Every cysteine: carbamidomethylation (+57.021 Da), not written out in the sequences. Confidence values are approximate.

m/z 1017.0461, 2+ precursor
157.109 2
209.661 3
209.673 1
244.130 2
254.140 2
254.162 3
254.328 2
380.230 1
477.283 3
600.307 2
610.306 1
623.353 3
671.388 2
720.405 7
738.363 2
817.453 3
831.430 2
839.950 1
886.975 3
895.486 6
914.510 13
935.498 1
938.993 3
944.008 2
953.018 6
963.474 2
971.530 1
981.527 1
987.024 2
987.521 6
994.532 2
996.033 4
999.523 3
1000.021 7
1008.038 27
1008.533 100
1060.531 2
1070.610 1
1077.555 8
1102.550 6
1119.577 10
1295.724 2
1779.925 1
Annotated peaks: 244.130 y2 +PQ; 623.353 y6; 720.405 y7 +P; 817.453 y8 +P; 914.510 y9 +P; 1070.610 y10 +R; 1295.724 y12 +PQ; 1779.925 y17; 938.993 y18²⁺ +P; 254.162 b2 +RP; 610.306 b6; 738.363 b7 +Q; 963.474 b9 +PQ; 1119.577 b10 +R; 831.430 b16²⁺; 895.486 b17²⁺ +K; 944.008 b18²⁺ +P; 1102.550 b10-NH3; 600.307 b11-NH3²⁺; 886.975 b17-NH3²⁺; 935.498 b18-NH3²⁺; 1008.038 precursor-H2O²⁺; 1008.533 precursor-NH3²⁺; 380.230 internal PPGK; 477.283 internal PPPGK
Likeliest peptide: RPQGGNQPQRPPPPPGKPQ
P(correct): 99%
Error: +3.0 ppm | Explained intensity: 79% | Cleavages seen: 12 of 18 | Protein: Basic salivary proline-rich protein 4 (PRB4, P10163) | Residues: 40-58 | Species: Homo sapiens | Observed mass: 2032.078 Da

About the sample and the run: Taxonomy: Homo sapiens. Recorded for this sample: material: stimulated saliva; extract: LysC and trypsin digest; method: nano-LC C18 reversed phase, Q Exactive HF, top12 DDA HCD. The fragmentation method was HCD.